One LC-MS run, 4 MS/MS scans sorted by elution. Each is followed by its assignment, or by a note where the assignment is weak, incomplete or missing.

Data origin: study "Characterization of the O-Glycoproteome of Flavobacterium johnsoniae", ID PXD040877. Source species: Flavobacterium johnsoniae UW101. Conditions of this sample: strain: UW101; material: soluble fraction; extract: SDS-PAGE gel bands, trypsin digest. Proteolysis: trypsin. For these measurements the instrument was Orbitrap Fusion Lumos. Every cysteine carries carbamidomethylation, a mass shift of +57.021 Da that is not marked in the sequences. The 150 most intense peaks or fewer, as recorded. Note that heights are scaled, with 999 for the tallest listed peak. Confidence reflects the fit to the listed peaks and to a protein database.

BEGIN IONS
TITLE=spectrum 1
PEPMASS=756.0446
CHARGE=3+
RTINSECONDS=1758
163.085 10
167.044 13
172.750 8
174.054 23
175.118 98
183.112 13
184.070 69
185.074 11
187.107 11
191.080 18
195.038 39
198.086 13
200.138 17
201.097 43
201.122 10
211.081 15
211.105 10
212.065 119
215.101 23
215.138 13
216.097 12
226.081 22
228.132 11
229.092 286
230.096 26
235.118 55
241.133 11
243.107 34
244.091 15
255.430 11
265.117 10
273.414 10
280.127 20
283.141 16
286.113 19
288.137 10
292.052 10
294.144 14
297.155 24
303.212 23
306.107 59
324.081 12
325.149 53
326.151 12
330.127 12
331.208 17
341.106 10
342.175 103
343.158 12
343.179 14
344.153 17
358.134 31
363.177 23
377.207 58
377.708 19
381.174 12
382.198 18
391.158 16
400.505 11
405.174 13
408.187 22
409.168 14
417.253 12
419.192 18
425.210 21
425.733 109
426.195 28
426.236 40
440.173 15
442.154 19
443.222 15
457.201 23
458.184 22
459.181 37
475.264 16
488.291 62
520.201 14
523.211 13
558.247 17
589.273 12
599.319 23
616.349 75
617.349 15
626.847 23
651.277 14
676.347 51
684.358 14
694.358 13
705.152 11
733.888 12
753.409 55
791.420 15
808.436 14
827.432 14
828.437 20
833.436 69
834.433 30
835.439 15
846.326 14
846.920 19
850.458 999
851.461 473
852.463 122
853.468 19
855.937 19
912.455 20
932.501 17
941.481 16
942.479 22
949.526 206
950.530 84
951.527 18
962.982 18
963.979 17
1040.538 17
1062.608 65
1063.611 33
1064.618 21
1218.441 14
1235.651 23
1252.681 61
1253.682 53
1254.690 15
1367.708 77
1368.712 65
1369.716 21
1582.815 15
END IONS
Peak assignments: y1 at 175.118; y2 at 303.212; y3 at 417.253; y4 at 488.291; y5 at 616.349; y6 at 753.409; y6^2 at 377.207; y7 at 850.458; y7^2 at 425.733; y8 at 949.526; y8^2 at 475.264; y9 at 1062.608; y10 at 1252.681; y10^2 at 626.847; y11 at 1367.708; y11^2 at 684.358; y12^2 at 733.888; y15^2 at 912.455; y16^2 at 962.982; b2 at 229.092; b3 at 342.175; b4 at 443.222; y5-NH3 at 599.319; y7-NH3 at 833.436; y8-NH3 at 932.501; y10-NH3 at 1235.651; y14-NH3^2 at 846.920; b2-H2O at 211.081; b2-NH3 at 212.065; b3-NH3 at 325.149; b4-H2O at 425.210; b4-NH3 at 426.195; a2 at 201.097; int DV-CO at 187.107; int TN-H2O at 198.086; int NL-CO at 200.138; int DV at 215.101; int LT at 215.138; int TN at 216.097; int NL at 228.132; int PH at 235.118; int NQ at 243.107; int QD at 244.091; int DW[Trp->Kynurenin] at 306.107; int DVD at 330.127; int QDV at 343.158; int TNQ at 344.153; int NQD at 358.134; int PHQ at 363.177; int VDW[Trp->Kynurenin] at 405.174; int DW[Trp->Kynurenin]L at 419.192; int NQDV at 457.201; int QDVD at 458.184; int TNQD at 459.181; int DVDW[Trp->Kynurenin] at 520.201; int PHQANK at 676.347; b2 iso1 at 230.096; b3-NH3 iso1 at 326.151; b3 iso1 at 343.179; y6^2 iso1 at 377.708; y7^2 iso1 at 426.236; y5 iso1 at 617.349; y7-NH3 iso1 at 834.433; y7-NH3 iso2 at 835.439; y7 iso1 at 851.461; y7 iso2 at 852.463; y7 iso3 at 853.468; y8 iso1 at 950.530; y8 iso2 at 951.527; y9 iso1 at 1063.611; y9 iso2 at 1064.618; y10 iso1 at 1253.682; y10 iso2 at 1254.690; y11 iso1 at 1368.712; y11 iso2 at 1369.716
First choice: NNLTNQDVDW[Trp->Kynurenin]LVPHQANKR [high, 90%]

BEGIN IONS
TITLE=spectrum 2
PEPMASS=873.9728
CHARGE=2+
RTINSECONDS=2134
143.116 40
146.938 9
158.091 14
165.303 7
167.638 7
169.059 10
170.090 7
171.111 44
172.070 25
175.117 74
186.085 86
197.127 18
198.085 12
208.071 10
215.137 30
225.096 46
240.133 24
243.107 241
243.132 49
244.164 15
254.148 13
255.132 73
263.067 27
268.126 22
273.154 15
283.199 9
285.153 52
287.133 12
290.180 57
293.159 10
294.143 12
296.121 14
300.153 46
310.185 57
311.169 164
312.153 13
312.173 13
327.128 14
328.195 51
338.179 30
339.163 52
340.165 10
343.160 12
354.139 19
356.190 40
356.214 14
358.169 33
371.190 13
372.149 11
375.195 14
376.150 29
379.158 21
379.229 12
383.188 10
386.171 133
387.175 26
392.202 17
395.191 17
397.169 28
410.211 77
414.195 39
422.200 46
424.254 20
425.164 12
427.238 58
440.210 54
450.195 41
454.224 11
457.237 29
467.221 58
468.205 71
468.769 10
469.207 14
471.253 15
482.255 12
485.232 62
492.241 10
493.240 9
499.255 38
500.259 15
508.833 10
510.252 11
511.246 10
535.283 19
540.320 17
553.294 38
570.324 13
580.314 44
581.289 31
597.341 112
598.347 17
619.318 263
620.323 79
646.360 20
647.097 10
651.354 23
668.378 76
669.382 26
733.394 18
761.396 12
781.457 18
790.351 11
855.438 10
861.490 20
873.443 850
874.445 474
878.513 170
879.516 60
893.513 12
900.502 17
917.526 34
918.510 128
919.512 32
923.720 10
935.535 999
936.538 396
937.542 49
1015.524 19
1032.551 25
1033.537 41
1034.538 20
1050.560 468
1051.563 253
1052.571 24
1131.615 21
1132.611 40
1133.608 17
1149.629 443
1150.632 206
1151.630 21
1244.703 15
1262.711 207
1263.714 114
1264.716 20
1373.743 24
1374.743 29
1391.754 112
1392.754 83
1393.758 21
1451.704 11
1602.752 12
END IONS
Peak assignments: y2 at 290.180; y3 at 427.238; y4 at 540.320; y5 at 597.341; y6 at 668.378; y7 at 781.457; y8 at 878.513; y9 at 935.535; y10 at 1050.560; y11 at 1149.629; y12 at 1262.711; y13 at 1391.754; b2 at 186.085; b3 at 243.107; b4 at 356.190; b5 at 485.232; y2-NH3 at 273.154; y3-NH3 at 410.211; y6-NH3 at 651.354; y8-NH3 at 861.490; y9-H2O at 917.526; y9-NH3 at 918.510; y10-H2O at 1032.551; y10-NH3 at 1033.537; y11-H2O at 1131.615; y12-H2O at 1244.703; y13-H2O at 1373.743; b2-NH3 at 169.059; b3-H2O at 225.096; b4-H2O at 338.179; b4-NH3 at 339.163; b5-H2O at 467.221; b5-NH3 at 468.205; b6-NH3 at 581.289; a2 at 158.091; a4 at 328.195; a5 at 457.237; int GL-CO at 143.116; int GL at 171.111; int NG at 172.070; int LE-CO at 215.137; int LE at 243.132; int NGL at 285.153; int GLE at 300.153; int LEI at 356.214; int DGPL at 383.188; int NGLE at 414.195; b4-NH3 iso1 at 340.165; b5-NH3 iso1 at 469.207; y5 iso1 at 598.347; y6 iso1 at 669.382; y8 iso1 at 879.516; y9-NH3 iso1 at 919.512; y9 iso1 at 936.538; y9 iso2 at 937.542; y10-NH3 iso1 at 1034.538; y10 iso1 at 1051.563; y10 iso2 at 1052.571; y11 iso1 at 1150.632; y11 iso2 at 1151.630; y12 iso1 at 1263.714; y12 iso2 at 1264.716; y13-H2O iso1 at 1374.743; y13 iso1 at 1392.754; y13 iso2 at 1393.758
First choice: ANGLEIVDGPLAGLHSR[Dimethyl] [very low, 35%]

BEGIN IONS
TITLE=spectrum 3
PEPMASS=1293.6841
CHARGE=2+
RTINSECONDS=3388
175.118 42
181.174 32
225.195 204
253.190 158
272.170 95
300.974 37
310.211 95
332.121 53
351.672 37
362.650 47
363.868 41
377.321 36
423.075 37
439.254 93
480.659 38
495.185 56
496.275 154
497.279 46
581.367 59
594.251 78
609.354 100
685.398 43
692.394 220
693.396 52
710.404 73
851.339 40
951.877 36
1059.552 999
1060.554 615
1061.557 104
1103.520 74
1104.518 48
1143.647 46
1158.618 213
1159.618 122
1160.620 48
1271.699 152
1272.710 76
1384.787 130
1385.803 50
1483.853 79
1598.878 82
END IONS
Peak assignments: y1 at 175.118; y2 at 272.170; y6 at 685.398; y9 at 1059.552; y10 at 1158.618; y11 at 1271.699; y12 at 1384.787; y13 at 1483.853; y14 at 1598.878; b2 at 253.190; b3 at 310.211; b4 at 439.254; b5 at 496.275; b6 at 609.354; b7 at 710.404; b10 at 1103.520; b7-H2O at 692.394; a2 at 225.195; a6 at 581.367; b5 iso1 at 497.279; b7-H2O iso1 at 693.396; y9 iso1 at 1060.554; y9 iso2 at 1061.557; b10 iso1 at 1104.518; y10 iso1 at 1159.618; y10 iso2 at 1160.620; y11 iso1 at 1272.710
First choice: [Delta:H(2)C(2)]-IIGEGLTYDDVLLVPNYSNVLPR [high, 90%]

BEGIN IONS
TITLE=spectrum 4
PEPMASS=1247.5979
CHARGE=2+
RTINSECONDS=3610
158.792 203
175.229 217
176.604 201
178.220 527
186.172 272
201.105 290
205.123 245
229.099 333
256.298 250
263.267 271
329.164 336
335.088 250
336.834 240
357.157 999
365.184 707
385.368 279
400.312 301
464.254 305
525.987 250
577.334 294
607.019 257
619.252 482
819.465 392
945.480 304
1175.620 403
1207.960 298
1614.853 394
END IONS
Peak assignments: y3 at 365.184; y4 at 464.254; y5 at 577.334; y7 at 819.465; y11 at 1175.620; y15 at 1614.853; b2 at 229.099; b3 at 357.157; b5 at 619.252; a2 at 201.105; a3 at 329.164
First choice: [Delta:H(2)C(2)]-MAQFDM[Oxidation]NPQTIADGILELVSMK [low, 40%]